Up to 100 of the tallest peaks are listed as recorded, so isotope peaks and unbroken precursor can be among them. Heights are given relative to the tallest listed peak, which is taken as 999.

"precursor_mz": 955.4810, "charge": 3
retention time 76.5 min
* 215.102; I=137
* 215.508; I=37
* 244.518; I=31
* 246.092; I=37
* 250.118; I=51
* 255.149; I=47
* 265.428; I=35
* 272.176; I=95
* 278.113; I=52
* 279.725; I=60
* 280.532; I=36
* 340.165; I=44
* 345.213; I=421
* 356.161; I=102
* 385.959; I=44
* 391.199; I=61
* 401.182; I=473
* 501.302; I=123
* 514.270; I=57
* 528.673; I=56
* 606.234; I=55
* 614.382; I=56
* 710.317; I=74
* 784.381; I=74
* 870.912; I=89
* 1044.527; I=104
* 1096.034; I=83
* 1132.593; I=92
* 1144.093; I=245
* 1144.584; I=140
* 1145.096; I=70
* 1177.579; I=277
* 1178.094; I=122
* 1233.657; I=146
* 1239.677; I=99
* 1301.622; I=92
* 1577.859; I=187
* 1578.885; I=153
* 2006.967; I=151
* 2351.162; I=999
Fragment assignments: y23 at 2351.162 | b3 at 401.182 | y3 at 345.213 | y15 at 1577.859 | b2 at 215.102 | y5 at 501.302 | b4 at 514.270 | y6 at 614.382
Suggested sequence: DVWIPAGNTGM[+15.9949]EPGKTSFFQALGVPTK (prob. 0.90)
Mods: oxidation on M11
Formula: C130H198N32O39S
Theoretical neutral mass: 2863.4215 Da
Error: -0.1 ppm
Backbone bonds with an ion: 7 of 26
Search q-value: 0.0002
Protein match: 60S acidic ribosomal protein P0 (RPP0, A0A1D8PQS0)
Location: 118-144
Species: Candida albicans
Residues the ladder does not order: D1-V2, P5-E12, P13-A21, G23-V24, P25-K27

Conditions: The sample analysed here came from Candida albicans. Recorded for this sample: strain: T0; genotype: wild type; material: cells; medium: YPD; time: exponential phase (OD 1.0-1.5). Peptides were produced with trypsin as the protease. Instrument | Q Exactive.